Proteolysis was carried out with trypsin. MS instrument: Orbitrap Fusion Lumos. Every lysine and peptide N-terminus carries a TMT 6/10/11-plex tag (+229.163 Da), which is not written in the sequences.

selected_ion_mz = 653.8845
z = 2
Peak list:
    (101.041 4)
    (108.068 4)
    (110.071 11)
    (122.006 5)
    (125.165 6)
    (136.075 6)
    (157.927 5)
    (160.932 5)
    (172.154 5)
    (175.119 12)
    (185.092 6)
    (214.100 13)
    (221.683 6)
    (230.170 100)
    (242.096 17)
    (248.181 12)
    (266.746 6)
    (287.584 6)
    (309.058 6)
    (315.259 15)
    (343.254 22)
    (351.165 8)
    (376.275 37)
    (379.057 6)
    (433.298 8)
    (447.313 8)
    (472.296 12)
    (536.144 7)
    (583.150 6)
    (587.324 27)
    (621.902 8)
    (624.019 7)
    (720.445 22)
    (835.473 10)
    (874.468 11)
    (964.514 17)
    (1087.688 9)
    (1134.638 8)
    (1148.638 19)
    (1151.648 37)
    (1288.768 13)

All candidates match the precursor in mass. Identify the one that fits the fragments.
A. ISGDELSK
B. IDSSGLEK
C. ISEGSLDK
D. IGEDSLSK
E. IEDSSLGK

Option: E; peptide: IEDSSLGK.

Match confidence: 0.98
Interpreted peaks: 376.275 y1 | 433.298 y2 | 720.445 y5 | 835.473 y6 | 964.514 y7 | 343.254 b1 | 472.296 b2 | 587.324 b3 | 874.468 b6 | 315.259 a1 | 230.170 intact tag